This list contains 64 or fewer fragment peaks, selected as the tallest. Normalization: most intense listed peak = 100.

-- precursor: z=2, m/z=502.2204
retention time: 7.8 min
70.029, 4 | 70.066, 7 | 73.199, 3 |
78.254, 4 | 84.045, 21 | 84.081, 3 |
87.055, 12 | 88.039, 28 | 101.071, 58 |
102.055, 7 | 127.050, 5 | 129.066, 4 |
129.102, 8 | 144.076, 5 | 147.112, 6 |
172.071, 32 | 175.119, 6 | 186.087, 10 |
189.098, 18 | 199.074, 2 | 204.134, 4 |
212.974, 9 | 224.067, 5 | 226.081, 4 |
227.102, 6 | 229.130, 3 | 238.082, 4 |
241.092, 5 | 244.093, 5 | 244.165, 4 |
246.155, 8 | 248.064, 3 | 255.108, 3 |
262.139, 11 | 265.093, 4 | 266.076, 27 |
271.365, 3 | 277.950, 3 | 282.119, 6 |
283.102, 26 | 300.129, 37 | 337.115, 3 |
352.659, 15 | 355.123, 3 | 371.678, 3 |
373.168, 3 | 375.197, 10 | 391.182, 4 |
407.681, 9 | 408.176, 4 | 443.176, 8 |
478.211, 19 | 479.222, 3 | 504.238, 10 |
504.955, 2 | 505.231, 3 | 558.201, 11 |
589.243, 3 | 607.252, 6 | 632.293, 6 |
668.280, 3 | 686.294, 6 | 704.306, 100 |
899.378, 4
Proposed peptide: NGQPESEDK
ID confidence: 99%
PTMs: none; Chemical formula: C39H62N12O19; Theoretical neutral mass: 1002.4254 Da; Precursor error: +0.8 ppm; Matched intensity: 72%; Cleavages seen: 7 of 8; Measured neutral mass: 1002.426 Da
Peak labels: 147.112 = y1; 262.139 = y2; 391.182 = y3; 478.211 = y4; 607.252 = y5; 704.306 = y6; 352.659 = y6^2; 172.071 = b2; 300.129 = b3; 129.102 = y1-H2O; 373.168 = y3-H2O; 589.243 = y5-H2O; 686.294 = y6-H2O; 407.681 = y7-H2O^2; 408.176 = y7-NH3^2; 282.119 = b3-H2O; 283.102 = b3-NH3; 87.055 = a1; 144.076 = a2; 186.087 = internal-GQ; 227.102 = internal-PE; 443.176 = internal-PESE; 558.201 = internal-PESED; 70.066 = immonium P; 84.045 = immonium E-H2O; 84.081 = immonium K-NH3; 88.039 = immonium D; 101.071 = immonium Q; 102.055 = immonium E

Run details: Source species: Bos taurus. Experimental condition: strain: German Holstein; material: kidney cortex and medulla; medium: total mixed ration, 15% crude protein. Protease for the digest: trypsin. These spectra were measured on Q Exactive HF.